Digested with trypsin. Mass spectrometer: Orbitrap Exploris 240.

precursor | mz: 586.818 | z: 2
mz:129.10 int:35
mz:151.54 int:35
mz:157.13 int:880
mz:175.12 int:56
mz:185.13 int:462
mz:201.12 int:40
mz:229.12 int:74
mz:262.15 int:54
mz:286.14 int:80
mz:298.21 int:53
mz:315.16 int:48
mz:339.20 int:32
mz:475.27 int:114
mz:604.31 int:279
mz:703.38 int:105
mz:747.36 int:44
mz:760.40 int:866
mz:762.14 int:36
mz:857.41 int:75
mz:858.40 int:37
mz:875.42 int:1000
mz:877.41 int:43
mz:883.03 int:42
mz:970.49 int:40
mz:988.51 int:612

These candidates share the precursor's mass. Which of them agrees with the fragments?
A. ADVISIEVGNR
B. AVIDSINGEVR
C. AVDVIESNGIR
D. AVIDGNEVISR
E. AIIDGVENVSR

Option E.

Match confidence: 0.99
Fragment matches: a2 157.13, y1 175.12, b2 185.13, internal-ID-CO 201.12, internal-ID 229.12, y2 262.15, internal-IDG 286.14, b3 298.21, y4 475.27, y5 604.31, y6 703.38, y7 760.40, y8-H2O 857.41, y8-NH3 858.40, y8 875.42, y9-H2O 970.49, y9 988.51